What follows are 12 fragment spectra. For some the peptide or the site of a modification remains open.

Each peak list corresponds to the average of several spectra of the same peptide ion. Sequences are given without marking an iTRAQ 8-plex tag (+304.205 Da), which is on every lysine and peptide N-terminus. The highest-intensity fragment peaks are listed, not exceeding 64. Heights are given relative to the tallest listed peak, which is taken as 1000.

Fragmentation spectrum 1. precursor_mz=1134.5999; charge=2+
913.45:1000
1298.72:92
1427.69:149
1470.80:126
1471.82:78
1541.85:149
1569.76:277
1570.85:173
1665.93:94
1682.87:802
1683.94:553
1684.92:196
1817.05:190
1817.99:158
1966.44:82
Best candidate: FFQADGTLNEAAIPNVTR
Estimated probability: 90%
PTMs: only the fixed ones
Chemical formula: C94[13C]7H158N27[15N]O31
Bond coverage: 7 of 17
Annotation: 913.45 b5, 1682.87 b13, 1683.94 b13 M+1, 1569.76 b12, 1817.05 y17, 1570.85 b12 M+1, 1817.99 y17 M+1, 1541.85 y15, 1427.69 b10, 1470.80 y14, 1665.93 b13-NH3, 1298.72 y12 or b9, 1471.82 y14 M+1

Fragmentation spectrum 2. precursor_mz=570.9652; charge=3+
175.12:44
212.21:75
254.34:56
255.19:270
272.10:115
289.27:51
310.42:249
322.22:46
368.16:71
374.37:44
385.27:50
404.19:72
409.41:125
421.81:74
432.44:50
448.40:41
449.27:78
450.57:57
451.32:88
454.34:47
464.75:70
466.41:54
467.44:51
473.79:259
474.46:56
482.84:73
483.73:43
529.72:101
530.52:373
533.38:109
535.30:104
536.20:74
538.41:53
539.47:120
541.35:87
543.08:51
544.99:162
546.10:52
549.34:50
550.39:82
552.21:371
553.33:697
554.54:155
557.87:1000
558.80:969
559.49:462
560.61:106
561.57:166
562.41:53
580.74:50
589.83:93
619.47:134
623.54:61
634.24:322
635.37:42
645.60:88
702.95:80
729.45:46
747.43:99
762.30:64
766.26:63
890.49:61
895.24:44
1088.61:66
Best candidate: TVEQTTLTEDNR
Estimated probability: 90%
PTMs: only the fixed ones
Chemical formula: C63[13C]7H119N20[15N]O28
Bond coverage: 7 of 11
Annotation: 530.52 b7-H2O++ or y9-H2O++, 634.24 y5, 473.79 b6-H2O++, 539.47 y9++ or b7++, 272.10 y2-NH3, 533.38 y4, 747.43 y6, 589.83 b8++, 645.60 b9-H2O++, 482.84 b6++, 404.19 y3, 762.30 b4, 289.27 y2, 175.12 y1, 374.37 y6++, 635.37 y5 M+1

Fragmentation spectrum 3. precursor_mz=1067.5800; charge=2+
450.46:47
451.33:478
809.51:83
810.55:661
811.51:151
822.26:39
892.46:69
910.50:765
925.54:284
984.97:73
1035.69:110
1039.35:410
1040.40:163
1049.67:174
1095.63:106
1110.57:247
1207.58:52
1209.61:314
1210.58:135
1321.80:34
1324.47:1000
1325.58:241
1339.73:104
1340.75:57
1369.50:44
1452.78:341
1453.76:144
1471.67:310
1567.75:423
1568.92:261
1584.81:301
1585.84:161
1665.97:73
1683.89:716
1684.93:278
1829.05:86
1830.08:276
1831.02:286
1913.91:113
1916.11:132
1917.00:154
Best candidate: FDDLDEAVDFLVK
Estimated probability: 99%
PTMs: only the fixed ones
Chemical formula: C84[13C]14H152N20[15N]2O30
Bond coverage: 11 of 12
Annotation: 1324.47 b9, 910.50 b5, 1683.89 b12, 810.55 y4, 451.33 y1, 1567.75 y11, 1039.35 b6, 1452.78 y10, 1209.61 b8, 1471.67 b10, 1584.81 b11, 925.54 y5, 1684.93 b12 M+1, 1568.92 y11 M+1, 1110.57 b7, 1325.58 b9 M+1, 1040.40 b6 M+1, 1585.84 b11 M+1, 811.51 y4 M+1, 1453.76 y10 M+1, 1210.58 b8 M+1, 1095.63 y7, 1339.73 y9, 892.46 b5-H2O, 1340.75 y9 M+1, 1207.58 y8-NH3, 1321.80 y9-H2O

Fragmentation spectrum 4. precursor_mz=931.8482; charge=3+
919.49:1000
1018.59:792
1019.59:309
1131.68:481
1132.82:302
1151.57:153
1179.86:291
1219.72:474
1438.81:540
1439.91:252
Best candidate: GTSSILSEVFLHSLVTEQSLVSR
Estimated probability: 60%
Alternative assignments: other, 40%
Annotation: 919.49 y8, 1018.59 y9, 1438.81 b11, 1131.68 y10, 1019.59 y9 M+1, 1132.82 y10 M+1, 1439.91 b11 M+1, 1151.57 b19-H2O++

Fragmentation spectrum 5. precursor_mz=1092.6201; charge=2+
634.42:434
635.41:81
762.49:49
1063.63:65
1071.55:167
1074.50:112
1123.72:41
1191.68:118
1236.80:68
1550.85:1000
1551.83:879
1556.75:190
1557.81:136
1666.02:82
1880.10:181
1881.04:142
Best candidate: SEIPAFLEIHDIAGLVR
Estimated probability: 60%
Alternative assignments: other, 40%
Annotation: 1550.85 y14, 1551.83 y14 M+1, 634.42 b3, 1556.75 b11, 1557.81 b11 M+1, 1191.68 b8, 635.41 b3 M+1

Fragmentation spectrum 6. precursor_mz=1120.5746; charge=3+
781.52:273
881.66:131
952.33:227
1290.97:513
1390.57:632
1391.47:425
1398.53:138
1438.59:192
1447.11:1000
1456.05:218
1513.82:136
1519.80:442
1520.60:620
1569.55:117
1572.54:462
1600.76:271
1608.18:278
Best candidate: YLAETFGNWASFRPQYMIGSGNNK
Estimated probability: 60%
Alternative assignments: other, 40%
Annotation: 1447.11 y23++, 1390.57 y22++, 781.52 b4, 952.33 y14++, 1398.53 b22++

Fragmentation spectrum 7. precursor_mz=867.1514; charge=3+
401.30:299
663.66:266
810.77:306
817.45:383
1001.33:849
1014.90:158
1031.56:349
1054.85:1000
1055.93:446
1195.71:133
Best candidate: TFSQLAAETGLTNVYVAQLLR
Estimated probability: 60%
Alternative assignments: other, 40%
Annotation: 810.77 b13-H2O++, 401.30 y3, 1014.90 y19-H2O++

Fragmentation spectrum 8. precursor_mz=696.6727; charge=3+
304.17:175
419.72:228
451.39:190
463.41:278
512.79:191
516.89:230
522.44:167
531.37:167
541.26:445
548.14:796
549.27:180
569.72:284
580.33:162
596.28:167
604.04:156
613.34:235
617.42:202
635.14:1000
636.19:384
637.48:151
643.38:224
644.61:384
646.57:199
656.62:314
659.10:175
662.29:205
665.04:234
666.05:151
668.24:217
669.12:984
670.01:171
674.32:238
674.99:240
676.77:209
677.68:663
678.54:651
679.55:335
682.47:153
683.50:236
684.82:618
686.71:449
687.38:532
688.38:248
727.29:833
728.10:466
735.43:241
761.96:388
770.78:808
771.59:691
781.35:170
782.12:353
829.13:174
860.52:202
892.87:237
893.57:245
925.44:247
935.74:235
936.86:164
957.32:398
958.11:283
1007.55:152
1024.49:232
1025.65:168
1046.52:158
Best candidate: SYIQEVGGSEVSDEER
Estimated probability: 90%
PTMs: only the fixed ones
Chemical formula: C80[13C]7H138N23[15N]O35
Bond coverage: 11 of 15
Annotation: 635.14 y5, 727.29 b11++, 770.78 b12++, 548.14 y4, 677.68 b10++, 957.32 b15++, 761.96 b12-H2O++, 636.19 y5 M+1, 569.72 b8++, 925.44 b5, 892.87 b14++, 613.34 b9++, 1024.49 b6, 668.24 b3, 646.57 y12++, 549.27 y4 M+1, 304.17 y2, 1025.65 b6 M+1, 1007.55 y9 or b6-NH3

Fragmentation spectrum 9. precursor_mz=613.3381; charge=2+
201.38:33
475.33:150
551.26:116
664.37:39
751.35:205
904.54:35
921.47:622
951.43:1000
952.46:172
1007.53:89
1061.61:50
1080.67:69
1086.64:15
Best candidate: GLSVSSDTR
Estimated probability: 90%
PTMs: only the fixed ones
Chemical formula: C43[13C]7H88N15[15N]O19
Bond coverage: 2 of 8
Annotation: 751.35 y7, 475.33 b2, 664.37 y6

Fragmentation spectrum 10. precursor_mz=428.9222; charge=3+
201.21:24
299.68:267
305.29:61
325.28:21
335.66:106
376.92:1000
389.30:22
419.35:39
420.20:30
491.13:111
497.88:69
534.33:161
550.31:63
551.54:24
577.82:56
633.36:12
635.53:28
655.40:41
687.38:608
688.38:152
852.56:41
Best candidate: GGNPGFK
Estimated probability: 95%
PTMs: only the fixed ones
Chemical formula: C44[13C]14H93N15[15N]2O15
Bond coverage: 4 of 6
Annotation: 376.92 y4++, 687.38 b5, 299.68 y2++, 688.38 b5 M+1, 335.66 b5-H2O++ or b5-NH3++, 655.40 y3, 419.35 b2

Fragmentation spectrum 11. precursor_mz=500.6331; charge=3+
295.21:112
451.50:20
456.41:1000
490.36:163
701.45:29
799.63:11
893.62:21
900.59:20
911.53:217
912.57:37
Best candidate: NAVPITPTLNR
Estimated probability: 90%
PTMs: only the fixed ones
Chemical formula: C59[13C]7H114N19[15N]O19
Bond coverage: 4 of 10
Annotation: 456.41 y8++, 911.53 y8, 490.36 b2, 295.21 b3++, 912.57 y8 M+1, 701.45 y6, 893.62 y8-H2O, 900.59 b6, 799.63 b5

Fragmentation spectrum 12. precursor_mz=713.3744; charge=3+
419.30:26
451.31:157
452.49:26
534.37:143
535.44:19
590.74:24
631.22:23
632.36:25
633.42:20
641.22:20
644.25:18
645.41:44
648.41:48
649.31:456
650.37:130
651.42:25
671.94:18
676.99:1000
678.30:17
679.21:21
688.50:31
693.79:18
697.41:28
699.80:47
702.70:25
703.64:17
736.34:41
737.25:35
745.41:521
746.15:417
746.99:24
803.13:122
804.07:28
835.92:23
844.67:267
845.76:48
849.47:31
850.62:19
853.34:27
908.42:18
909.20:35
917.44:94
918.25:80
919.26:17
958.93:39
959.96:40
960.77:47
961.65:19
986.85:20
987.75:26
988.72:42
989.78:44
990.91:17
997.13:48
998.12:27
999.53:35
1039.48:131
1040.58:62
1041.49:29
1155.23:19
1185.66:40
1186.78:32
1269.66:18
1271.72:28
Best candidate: NDDPQTASRPWDK
Estimated probability: 99%
PTMs: only the fixed ones
Chemical formula: C78[13C]14H144N26[15N]2O30
Bond coverage: 5 of 12
Annotation: 745.41 y10++, 649.31 b3, 844.67 b12++, 451.31 y1, 534.37 b2, 650.37 b3 M+1, 803.13 y11++, 645.41 b9++, 849.47 y4, 419.30 b1, 452.49 y1 M+1, 631.22 b3-H2O, 535.44 b2 M+1, 850.62 y4 M+1

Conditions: The sample is from Arabidopsis thaliana. Fragmentation technique: CID. Expect fragment mass errors of up to 0.5 m/z.